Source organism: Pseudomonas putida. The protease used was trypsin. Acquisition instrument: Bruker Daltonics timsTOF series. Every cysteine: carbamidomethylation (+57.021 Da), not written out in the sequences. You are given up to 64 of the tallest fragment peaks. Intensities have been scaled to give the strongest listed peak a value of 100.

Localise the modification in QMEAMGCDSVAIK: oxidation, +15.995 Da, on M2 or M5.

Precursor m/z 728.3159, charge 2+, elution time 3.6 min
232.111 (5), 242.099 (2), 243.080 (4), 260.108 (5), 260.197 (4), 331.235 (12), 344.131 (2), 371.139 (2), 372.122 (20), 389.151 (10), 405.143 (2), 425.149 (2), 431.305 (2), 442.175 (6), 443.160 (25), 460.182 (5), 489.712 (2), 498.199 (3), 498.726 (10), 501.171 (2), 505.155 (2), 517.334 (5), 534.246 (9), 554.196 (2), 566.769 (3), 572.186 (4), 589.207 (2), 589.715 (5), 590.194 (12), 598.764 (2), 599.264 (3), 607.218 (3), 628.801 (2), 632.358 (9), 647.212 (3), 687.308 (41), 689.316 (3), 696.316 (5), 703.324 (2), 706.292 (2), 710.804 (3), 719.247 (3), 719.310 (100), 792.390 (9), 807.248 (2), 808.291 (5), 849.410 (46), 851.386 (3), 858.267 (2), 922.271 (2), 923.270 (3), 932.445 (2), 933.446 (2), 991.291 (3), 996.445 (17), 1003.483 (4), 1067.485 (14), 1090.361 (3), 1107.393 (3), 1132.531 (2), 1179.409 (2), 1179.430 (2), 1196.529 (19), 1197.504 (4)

The peptide is QMEAM[+15.9949]GCDSVAIK, with the modification on M5. The fragment evidence, y9 at 996.445, y10 at 1067.485 and y11 at 1196.529, agrees with M5 but not with M2.

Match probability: 99%
Peak assignments: 719.310 -> precursor-H2O++, 849.410 -> y8, 443.160 -> b4-NH3, 372.122 -> b3-NH3, 1196.529 -> y11, 996.445 -> y9, 1067.485 -> y10, 331.235 -> y3, 590.194 -> b5-NH3, 498.726 -> y9++, 389.151 -> b3, 534.246 -> y10++, 792.390 -> y7, 632.358 -> y6, 442.175 -> b4-H2O, 696.316 -> precursor-CH4SO++, 232.111 -> a2, 517.334 -> y5, 260.108 -> b2, 460.182 -> b4, 243.080 -> b2-NH3, 260.197 -> y2, 1003.483 -> y10-CH4SO, 647.212 -> b6-NH3, 566.769 -> y11-CH4SO++, 599.264 -> y11++ isotope, 607.218 -> b5, 1107.393 -> b10-H2O, 242.099 -> b2-H2O, 1179.409 -> b11-NH3, 933.446 -> y9-CH4SO isotope, 922.271 -> b8-NH3, 932.445 -> y9-CH4SO, 807.248 -> b7-NH3, 598.764 -> y11++, 371.139 -> b3-H2O, 589.207 -> b5-H2O, 1132.531 -> y11-CH4SO, 405.143 -> EAM[+15.9949]G internal